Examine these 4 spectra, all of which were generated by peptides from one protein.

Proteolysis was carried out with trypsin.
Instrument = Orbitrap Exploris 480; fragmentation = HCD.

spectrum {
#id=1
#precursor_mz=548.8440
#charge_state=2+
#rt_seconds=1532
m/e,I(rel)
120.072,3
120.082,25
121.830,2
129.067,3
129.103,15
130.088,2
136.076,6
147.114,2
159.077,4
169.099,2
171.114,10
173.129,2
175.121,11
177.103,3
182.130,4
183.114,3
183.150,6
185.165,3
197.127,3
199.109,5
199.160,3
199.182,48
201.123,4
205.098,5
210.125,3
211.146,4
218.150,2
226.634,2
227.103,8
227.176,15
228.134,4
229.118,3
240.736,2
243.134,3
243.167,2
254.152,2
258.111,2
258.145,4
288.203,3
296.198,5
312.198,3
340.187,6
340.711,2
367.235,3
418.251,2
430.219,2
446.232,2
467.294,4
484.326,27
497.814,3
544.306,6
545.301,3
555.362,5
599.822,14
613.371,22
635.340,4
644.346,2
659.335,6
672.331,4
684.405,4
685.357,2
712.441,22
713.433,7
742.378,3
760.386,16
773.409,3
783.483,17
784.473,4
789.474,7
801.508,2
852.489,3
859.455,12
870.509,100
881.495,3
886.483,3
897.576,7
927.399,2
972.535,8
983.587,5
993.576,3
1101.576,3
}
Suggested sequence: LLSAVEPVIR
How sure: almost certain
Peak labels: 870.509 = y8; 199.182 = a2; 484.326 = y4; 712.441 = y6; 613.371 = y5; 783.483 = y7; 227.176 = b2; 175.121 = y1; 171.114 = int. AV; 227.103 = int. EP; 983.587 = y9; 296.198 = b3-H2O; 199.109 = int. EP-CO; 258.145 = int. SAV; 201.123 = int. LS; 159.077 = int. SA; 467.294 = y4-NH3; 229.118 = int. VE; 367.235 = b4-H2O; 288.203 = y2; 852.489 = y8-H2O; 183.114 = int. LS-H2O; 173.129 = int. LS-CO

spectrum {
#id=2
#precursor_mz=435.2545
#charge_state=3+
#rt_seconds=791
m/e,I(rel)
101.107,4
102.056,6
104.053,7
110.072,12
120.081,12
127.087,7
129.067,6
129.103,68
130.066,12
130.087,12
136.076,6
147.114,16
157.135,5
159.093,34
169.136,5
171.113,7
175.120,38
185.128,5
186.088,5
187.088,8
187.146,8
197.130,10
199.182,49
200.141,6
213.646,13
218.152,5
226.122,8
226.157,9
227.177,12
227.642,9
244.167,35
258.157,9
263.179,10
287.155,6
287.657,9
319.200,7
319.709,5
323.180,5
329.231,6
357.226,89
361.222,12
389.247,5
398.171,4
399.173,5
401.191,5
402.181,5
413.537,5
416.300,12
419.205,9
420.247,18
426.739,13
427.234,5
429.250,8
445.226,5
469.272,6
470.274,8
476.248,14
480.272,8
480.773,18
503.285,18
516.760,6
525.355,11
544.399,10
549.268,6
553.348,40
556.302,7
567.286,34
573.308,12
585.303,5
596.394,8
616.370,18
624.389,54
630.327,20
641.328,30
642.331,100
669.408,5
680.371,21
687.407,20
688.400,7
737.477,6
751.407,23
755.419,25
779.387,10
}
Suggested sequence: TRVPVALM(ox)TTAK
How sure: almost certain
Peak labels: 357.226 = b3; 129.103 = y1-H2O; 624.389 = b6; 553.348 = b5; 567.286 = y5; 751.407 = y7; 680.371 = y6; 687.407 = y7-CH4SO; 616.370 = y6-CH4SO; 503.285 = y5-CH4SO; 420.247 = y4; 147.114 = y1; 130.087 = y1-NH3; 525.355 = a5; 258.157 = b2; 227.642 = b4^2; 596.394 = a6; 429.250 = p-H2O^3; 104.053 = immonium M; 319.200 = y3; 329.231 = a3; 200.141 = y2-H2O; 549.268 = y5-H2O; 737.477 = b7; 218.152 = y2; 101.107 = immonium K

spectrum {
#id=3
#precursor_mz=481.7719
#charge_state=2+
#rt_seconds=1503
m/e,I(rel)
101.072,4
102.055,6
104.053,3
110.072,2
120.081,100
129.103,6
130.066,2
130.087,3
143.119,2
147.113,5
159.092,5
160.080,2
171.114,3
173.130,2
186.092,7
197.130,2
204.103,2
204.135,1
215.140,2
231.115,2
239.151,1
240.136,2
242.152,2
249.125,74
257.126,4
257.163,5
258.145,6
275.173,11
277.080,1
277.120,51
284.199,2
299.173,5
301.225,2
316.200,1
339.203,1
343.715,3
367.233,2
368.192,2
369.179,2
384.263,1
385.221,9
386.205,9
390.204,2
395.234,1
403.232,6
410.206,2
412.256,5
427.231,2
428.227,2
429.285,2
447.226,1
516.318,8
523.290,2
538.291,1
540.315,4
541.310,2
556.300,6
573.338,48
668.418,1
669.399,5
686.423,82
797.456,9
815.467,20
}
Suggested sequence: FELGLQQK
How sure: almost certain
Peak labels: 120.081 = immonium F; 686.423 = y6; 249.125 = a2; 277.120 = b2; 573.338 = y5; 815.467 = y7; 275.173 = y2; 797.456 = y7-H2O; 386.205 = y3-NH3; 385.221 = y3-H2O; 516.318 = y4; 258.145 = y2-NH3; 129.103 = y1-H2O; 403.232 = y3; 102.055 = immonium E; 669.399 = y6-NH3; 257.163 = y2-H2O; 412.256 = int. LGLQ; 147.113 = y1; 299.173 = int. GLQ; 101.072 = immonium Q; 257.126 = int. QQ; 171.114 = int. LG; 130.087 = y1-NH3; 343.715 = y6^2; 242.152 = int. LQ; 427.231 = int. GLQQ; 284.199 = int. LGL; 143.119 = int. LG-CO; 390.204 = b3; 447.226 = b4

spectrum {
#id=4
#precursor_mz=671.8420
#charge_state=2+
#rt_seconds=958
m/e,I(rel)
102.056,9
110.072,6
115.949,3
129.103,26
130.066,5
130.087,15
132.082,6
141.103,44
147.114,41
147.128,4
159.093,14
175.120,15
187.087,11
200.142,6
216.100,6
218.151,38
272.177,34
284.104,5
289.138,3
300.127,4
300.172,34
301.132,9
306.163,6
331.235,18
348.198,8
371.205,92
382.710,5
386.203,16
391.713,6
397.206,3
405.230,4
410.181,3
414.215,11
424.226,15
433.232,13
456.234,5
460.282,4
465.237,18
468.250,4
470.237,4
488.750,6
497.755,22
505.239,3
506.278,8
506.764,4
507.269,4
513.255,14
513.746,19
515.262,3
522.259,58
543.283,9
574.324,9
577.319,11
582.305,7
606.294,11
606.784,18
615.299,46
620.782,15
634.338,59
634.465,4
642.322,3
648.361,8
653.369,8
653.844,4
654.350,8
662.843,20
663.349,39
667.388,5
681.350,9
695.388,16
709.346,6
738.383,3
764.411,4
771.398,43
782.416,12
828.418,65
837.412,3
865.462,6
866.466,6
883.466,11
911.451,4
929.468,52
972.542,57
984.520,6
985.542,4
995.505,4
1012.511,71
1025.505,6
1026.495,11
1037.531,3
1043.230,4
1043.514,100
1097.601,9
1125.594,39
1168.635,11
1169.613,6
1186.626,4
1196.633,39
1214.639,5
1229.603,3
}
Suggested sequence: LWNTGHGATVMR
How sure: almost certain
Peak labels: 1043.514 = y10; 828.418 = y8; 634.338 = y6; 522.259 = y10^2; 929.468 = y9; 615.299 = y11^2; 771.398 = y7; 272.177 = a2; 300.172 = b2; 662.843 = p-H2O^2; 513.746 = y10-NH3^2; 606.784 = y11-NH3^2; 465.237 = y9^2; 386.203 = y7^2; 175.120 = y1; 513.255 = y10-H2O^2; 159.093 = immonium W; 414.215 = b3; 577.319 = y5; 606.294 = y11-H2O^2; 301.132 = int. WN; 681.350 = a6; 506.278 = y4; 1025.505 = y10-H2O; 306.163 = y2; 110.072 = immonium H; 216.100 = int. NT; 709.346 = b6; 456.234 = y9-H2O^2; 405.230 = y3; 911.451 = y9-H2O; 410.181 = int. NTGH; 837.412 = b8; 1037.531 = b10; 289.138 = y2-NH3; 515.262 = b4
Probable co-eluting peptide: RVDPNLSTELAK/2 at m/z 671.88, with 147.114 = y1; 218.151 = y2; 331.235 = y3; 371.205 = b3; 460.282 = y4; 582.305 = b5; 648.361 = y6; 695.388 = b6; 782.416 = b7; 883.466 = b8; 972.542 = y9; 1012.511 = b9; 1125.594 = b10; 1196.633 = b11

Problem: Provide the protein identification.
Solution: Acyl-CoA dehydrogenase (C3Y92_01775, A0A4P6HGH3, Solidesulfovibrio carbinolicus).

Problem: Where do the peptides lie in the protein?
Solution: TRVPVALMTTAK (284-295), LLSAVEPVIR (296-305), FELGLQQK (324-331), LWNTGHGATVMR (441-452).

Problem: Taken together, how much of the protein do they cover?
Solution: In residues: 42 of 682, or 6%.